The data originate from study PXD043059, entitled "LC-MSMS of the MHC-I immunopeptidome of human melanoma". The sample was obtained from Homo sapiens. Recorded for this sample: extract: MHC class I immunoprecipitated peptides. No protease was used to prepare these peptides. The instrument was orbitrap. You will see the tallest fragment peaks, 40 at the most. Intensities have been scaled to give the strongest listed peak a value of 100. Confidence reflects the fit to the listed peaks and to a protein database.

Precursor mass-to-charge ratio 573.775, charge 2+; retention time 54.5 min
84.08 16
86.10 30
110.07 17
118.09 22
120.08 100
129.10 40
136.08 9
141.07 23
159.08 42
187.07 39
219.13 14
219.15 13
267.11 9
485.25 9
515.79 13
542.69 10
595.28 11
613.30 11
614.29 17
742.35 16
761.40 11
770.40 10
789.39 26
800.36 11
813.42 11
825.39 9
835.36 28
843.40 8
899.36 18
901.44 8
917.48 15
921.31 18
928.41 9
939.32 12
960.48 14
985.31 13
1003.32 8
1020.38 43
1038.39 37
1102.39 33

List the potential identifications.
GEFSLHEQTV, very high

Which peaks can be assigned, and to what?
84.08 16 none
86.10 30 immonium L/I
110.07 17 immonium H
118.09 22 y1
120.08 100 immonium F
129.10 40 none
136.08 9 none
141.07 23 none
159.08 42 a2
187.07 39 b2
219.13 14 y2
219.15 13 none
267.11 9 internal-HE
485.25 9 internal-FSLH
515.79 13 none
542.69 10 none
595.28 11 y5-H2O
613.30 11 y5
614.29 17 none
742.35 16 none
761.40 11 none
770.40 10 none
789.39 26 none
800.36 11 b7
813.42 11 y7
825.39 9 none
835.36 28 none
843.40 8 none
899.36 18 none
901.44 8 none
917.48 15 none
921.31 18 none
928.41 9 b8
939.32 12 none
960.48 14 y8
985.31 13 none
1003.32 8 none
1020.38 43 none
1038.39 37 none
1102.39 33 none

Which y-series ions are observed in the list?
y1, y2, y5, y7 and y8.